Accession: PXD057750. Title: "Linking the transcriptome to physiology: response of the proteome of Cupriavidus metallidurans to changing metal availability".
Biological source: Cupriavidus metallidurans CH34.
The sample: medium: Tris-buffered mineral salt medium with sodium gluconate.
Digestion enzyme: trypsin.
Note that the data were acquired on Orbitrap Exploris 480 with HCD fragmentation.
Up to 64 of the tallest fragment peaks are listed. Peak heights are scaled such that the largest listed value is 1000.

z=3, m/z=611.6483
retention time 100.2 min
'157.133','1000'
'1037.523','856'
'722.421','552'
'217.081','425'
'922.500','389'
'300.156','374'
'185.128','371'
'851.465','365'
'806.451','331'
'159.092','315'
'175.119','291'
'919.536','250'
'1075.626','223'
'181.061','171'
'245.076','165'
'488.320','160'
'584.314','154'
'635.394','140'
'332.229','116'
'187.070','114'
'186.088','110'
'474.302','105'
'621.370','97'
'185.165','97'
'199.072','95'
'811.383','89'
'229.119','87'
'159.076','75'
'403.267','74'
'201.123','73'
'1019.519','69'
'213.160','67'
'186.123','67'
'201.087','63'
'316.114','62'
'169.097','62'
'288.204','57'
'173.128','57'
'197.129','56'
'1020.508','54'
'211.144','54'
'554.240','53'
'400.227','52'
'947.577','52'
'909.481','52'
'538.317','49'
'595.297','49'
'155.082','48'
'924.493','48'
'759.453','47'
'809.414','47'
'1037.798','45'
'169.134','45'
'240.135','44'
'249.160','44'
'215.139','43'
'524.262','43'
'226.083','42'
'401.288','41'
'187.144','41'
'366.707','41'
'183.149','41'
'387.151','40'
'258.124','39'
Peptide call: DEQGAAWGVIGQFAAKK[Carbamidomethyl] (about even, 40%); DEQGAAWGVIGQFAAK[Carbamidomethyl]K (less likely, 30%)
Same sequence; the site is what is uncertain.
Measured neutral mass: 1831.923 Da
What each peak is (top candidate): 159.092 = Imm-W | 186.123 = y(1)-18 | 217.081 = a(2) | 245.076 = b(2) | 332.229 = y(2) | 366.707 = y(6)-17(2+) | 403.267 = y(3) | 474.302 = y(4) | 538.317 = y(10)(2+) | 621.370 = y(5) | 806.451 = y(7) | 919.536 = y(8) | 1075.626 = y(10)